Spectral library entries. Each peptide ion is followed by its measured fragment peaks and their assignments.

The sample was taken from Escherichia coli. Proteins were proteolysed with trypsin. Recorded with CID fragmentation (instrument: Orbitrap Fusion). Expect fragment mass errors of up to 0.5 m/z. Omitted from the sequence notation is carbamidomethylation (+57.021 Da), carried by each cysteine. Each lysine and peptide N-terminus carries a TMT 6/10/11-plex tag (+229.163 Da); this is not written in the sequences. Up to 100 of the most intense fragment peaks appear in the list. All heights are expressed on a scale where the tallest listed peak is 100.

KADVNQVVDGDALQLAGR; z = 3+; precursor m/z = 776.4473
376.34	5	?
387.44	67	b(3)^2
416.33	6	y(4)
436.58	8	b(4)^2
493.78	18	b(5)^2
494.36	7	?
502.23	9	?
502.80	5	?
540.34	4	?
543.63	24	?
544.33	24	y(5)
544.85	4	?
545.24	4	?
557.85	100	y(11)^2 or b(6)^2
558.45	59	?
559.50	5	?
562.31	4	?
584.96	7	?
593.55	20	?
594.53	5	?
598.86	15	?
607.21	47	y(12)^2
607.77	89	?
608.53	18	?
615.25	10	?
643.09	5	?
656.88	36	b(8)^2
657.49	43	y(6)
658.34	8	?
659.17	5	?
669.20	8	?
670.08	24	?
676.41	8	?
677.20	5	?
705.91	9	b(9)-17^2 or b(9)-18^2
706.72	7	?
714.37	65	b(9)^2
715.05	76	?
716.35	7	?
717.45	10	?
720.24	14	?
720.93	7	?
728.38	45	y(7)
729.44	22	y(7) iso1
730.61	4	?
742.66	6	?
743.46	11	?
747.48	7	?
748.33	4	?
755.94	11	?
760.63	9	?
761.65	9	?
765.02	10	?
765.67	11	?
789.50	6	?
791.63	5	?
792.15	4	?
800.73	54	b(11)^2
801.58	8	?
821.18	4	?
826.90	24	?
828.37	6	?
829.33	7	?
836.33	30	b(12)^2
843.32	6	y(8)
872.44	6	b(4)
883.45	7	?
888.65	5	?
892.71	24	b(13)^2
893.53	7	?
900.43	59	y(9)
901.44	46	?
902.46	6	?
920.27	4	?
927.28	7	?
956.42	11	b(14)^2
957.11	19	?
977.33	5	?
986.59	7	b(5)
987.59	8	?
1013.56	14	b(15)^2
1015.41	56	y(10)
1016.46	38	y(10) iso1
1017.61	9	?
1049.06	5	?
1049.87	11	?
1063.97	4	?
1077.08	16	b(17)^2
1077.86	6	?
1085.63	64	?
1086.72	4	?
1114.55	72	y(11) or b(6)
1115.52	65	?
1116.47	13	?
1213.60	21	y(12) or b(7)
1214.64	17	?
1456.76	4	?
1537.71	5	?
1554.75	10	y(15)
1555.74	13	?
Match probability: 99%